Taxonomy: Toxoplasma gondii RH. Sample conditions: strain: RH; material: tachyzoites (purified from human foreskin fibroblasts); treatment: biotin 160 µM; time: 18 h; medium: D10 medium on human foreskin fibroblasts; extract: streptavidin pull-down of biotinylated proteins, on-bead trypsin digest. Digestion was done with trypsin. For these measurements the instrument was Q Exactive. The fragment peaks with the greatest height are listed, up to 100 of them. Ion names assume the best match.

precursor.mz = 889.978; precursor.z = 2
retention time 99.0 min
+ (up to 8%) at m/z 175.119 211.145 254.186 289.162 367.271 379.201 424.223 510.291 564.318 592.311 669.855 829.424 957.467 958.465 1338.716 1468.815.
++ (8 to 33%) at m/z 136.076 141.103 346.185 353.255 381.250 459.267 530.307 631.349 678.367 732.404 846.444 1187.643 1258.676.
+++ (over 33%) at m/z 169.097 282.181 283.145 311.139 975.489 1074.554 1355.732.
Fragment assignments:
175.119 → y1
289.162 → y3
346.185 → y4
459.267 → y5
530.307 → y6
631.349 → y7
732.404 → y8
846.444 → y9
975.489 → y10
1074.554 → y11
1187.643 → y12
1258.676 → y13
1355.732 → y14
678.367 → y14^2
1468.815 → y15
311.139 → b2
424.223 → b3
592.311 → b5
829.424 → y9-NH3
957.467 → y10-H2O
958.465 → y10-NH3
1338.716 → y14-NH3
669.855 → y14-NH3^2
283.145 → a2
564.318 → a5
141.103 → int PA-CO
169.097 → int PA
211.145 → int LP
282.181 → int LPA
381.250 → int PAIV
510.291 → int PAIVE
136.076 → imm. Y
Interpretation: YFLPAIVENTTALGGGR (confidence 99%)
Mods: none; Formula: C81H127N21O24; Theoretical neutral mass: 1777.9363 Da; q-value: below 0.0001; Source protein: Acetyl-coA carboxylase (BN1205_071180, V4YZX5); Protein positions: 2620-2636; Taxon: Toxoplasma gondii; Precursor neutral mass: 1777.941 Da; Residues the ladder does not order: Y1-F2